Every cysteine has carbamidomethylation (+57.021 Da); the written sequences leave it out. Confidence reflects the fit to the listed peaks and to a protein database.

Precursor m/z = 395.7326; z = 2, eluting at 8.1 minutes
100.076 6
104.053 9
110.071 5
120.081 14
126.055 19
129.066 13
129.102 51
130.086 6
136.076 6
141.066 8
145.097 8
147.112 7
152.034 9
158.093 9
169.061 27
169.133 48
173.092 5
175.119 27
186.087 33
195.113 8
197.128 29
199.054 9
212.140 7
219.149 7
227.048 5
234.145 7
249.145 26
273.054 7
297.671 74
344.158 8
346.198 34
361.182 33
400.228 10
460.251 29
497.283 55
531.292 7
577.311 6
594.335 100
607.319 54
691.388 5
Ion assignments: 175.119 y1 +R | 400.228 y4 +GAP | 497.283 y5 +P | 249.145 y5^2+ | 594.335 y6 +P | 297.671 y6^2+ | 691.388 y7 +P | 346.198 y7^2+ | 197.128 b2 +VP | 158.093 y1-17 | 577.311 y6-17 | 169.133 a2 | 129.066 int. GA | 195.113 int. PP
Proposed sequence: VPPPGAPR
Certainty: very strong, 99%
Modified residues: none | Mass error: +1.2 ppm | Share of listed intensity explained: 53% | Cleavages seen: 5 of 7 | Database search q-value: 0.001

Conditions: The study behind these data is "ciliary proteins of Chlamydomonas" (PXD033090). The biological material was derived from Chlamydomonas reinhardtii. Proteolytic enzyme: trypsin. MS2 spectra: HCD, acquired on Q Exactive HF.